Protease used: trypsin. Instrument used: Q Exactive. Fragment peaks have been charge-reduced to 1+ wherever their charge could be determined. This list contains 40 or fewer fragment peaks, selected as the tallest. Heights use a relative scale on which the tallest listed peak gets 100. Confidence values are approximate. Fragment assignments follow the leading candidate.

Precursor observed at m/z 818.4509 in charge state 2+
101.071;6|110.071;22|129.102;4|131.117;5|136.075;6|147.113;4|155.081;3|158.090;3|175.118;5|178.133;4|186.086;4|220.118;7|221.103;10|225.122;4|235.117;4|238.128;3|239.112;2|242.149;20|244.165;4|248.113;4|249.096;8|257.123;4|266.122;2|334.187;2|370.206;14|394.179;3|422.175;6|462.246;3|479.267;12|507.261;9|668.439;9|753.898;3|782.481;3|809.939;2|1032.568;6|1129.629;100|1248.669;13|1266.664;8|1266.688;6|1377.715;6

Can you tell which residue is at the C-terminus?
It is arginine (R).

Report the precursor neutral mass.
From (m/z − 1.00728) × 2 we get 1634.887 Da.

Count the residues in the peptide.
Length: 14 residues.

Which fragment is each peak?
175.118 y1 +R; 668.439 y6; 782.481 y7 +N; 1032.568 y9 +SY; 1129.629 y10 +P; 1266.688 y11 +H; 242.149 b2 +IQ; 370.206 b3 +Q; 507.261 b4 +H; 158.090 y1-NH3; 1248.669 y11-H2O; 1377.715 y12-NH3; 225.122 b2-NH3; 479.267 a4; 809.939 prec-NH3++; 235.117 int. HP; 238.128 int. QH-CO; 257.123 int. QQ; 266.122 int. QH; 394.179 int. QQH; 101.071 immonium Q; 110.071 immonium H; 136.075 immonium Y

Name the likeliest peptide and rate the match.
- IQQHPSYNPAIVLR - firm

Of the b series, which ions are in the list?
b2, b3 and b4.

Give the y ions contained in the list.
y1, y6, y7, y9, y10 and y11.

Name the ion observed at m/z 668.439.
You are looking at y6 at m/z 668.439, which corresponds to the last 6 residues (PAIVLR), charge 1+.

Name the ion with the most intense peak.
Peak at m/z 1129.629, assigned y10: the last 10 residues (PSYNPAIVLR), charge 1+.